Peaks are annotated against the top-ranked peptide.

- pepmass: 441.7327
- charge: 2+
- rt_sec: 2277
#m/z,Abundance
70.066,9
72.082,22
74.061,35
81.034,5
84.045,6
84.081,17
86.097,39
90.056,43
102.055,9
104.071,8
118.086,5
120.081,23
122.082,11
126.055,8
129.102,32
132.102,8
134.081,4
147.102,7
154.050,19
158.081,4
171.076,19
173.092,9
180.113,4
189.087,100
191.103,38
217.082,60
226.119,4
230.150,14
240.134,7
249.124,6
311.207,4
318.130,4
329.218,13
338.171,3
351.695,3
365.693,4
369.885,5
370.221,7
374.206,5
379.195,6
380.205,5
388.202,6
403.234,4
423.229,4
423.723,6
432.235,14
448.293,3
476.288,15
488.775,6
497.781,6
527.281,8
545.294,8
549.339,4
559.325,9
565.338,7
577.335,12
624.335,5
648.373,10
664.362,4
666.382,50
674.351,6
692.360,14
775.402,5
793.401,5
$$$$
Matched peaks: 90.056 [y1], 191.103 [y2], 338.171 [y3], 565.338 [y5], 666.382 [y6], 217.082 [b2], 318.130 [b3], 545.294 [b5], 692.360 [b6], 793.401 [b7], 173.092 [y2-H2O], 648.373 [y6-H2O], 527.281 [b5-H2O], 674.351 [b6-H2O], 775.402 [b7-H2O], 388.202 [b7-H2O^2], 189.087 [a2], 664.362 [a6], 230.150 [internal-TK], 249.124 [internal-FT], 311.207 [internal-TKV-H2O], 329.218 [internal-TKV], 476.288 [internal-TKVF], 72.082 [imm(V)], 74.061 [imm(T)], 84.045 [imm(E-H2O)], 84.081 [imm(K-NH3)], 102.055 [imm(E)], 120.081 [imm(F)]
Suggested sequence: SETKVFTA (confidence 99%)
Modifications: none
Mass error: +1.6 ppm
Intensity explained: 64%
Cleavages seen: 5 of 7
Protein match: Ubiquitin-associated protein 2 (UBAP2, Q5T6F2)
Residues: 268-275
Order not shown by the fragments: S1-E2, K4-V5

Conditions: Sampled organism(s): Homo sapiens. Conditions of this sample: strain: HMy2.C1R transfected with HLA-B*40:02; material: B lymphoblastoid cells; extract: HLA class I-bound peptides (W6/32 immunoaffinity, acid elution). The experiment did not involve protease digestion of the sample. Mass spectrometer Q Exactive, fragmentation HCD.